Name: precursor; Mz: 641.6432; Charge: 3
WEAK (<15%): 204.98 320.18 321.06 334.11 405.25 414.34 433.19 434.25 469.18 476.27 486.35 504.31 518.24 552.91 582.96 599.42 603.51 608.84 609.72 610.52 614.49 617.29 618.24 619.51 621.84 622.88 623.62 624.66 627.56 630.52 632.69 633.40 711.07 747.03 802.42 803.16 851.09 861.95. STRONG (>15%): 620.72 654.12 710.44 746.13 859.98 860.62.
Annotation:
- y11++, 603.51
- y12++ +T, 654.12
- y13++ +I, 710.44
- y14++ +A, 746.13
- y15++ +I, 802.42
- y16++ +D, 859.98
- y17+++ +M[+15.9949], 622.88
- b2 +GM[+15.9949], 204.98
- b3 +D, 320.18
- b4 +I, 433.19
- b5 +A, 504.31
- b6 +I, 617.29
- a4, 405.25
- b4 iso1, 434.25
Best hit: GM[+15.9949]DIAITTSAQNNEDAKK (0.90)
Mods: oxidation on M2; Intensity explained: 61%; Backbone bonds with an ion: 7 of 17; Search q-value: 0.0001; Measured neutral mass: 1921.908 Da; Order not shown by the fragments: T8-K18

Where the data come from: Species in the dataset: Bathymodiolus thermophilus and Bathymodiolus azoricus. Proteins were proteolysed with trypsin. Fragment m/z values are accurate only to about 0.5.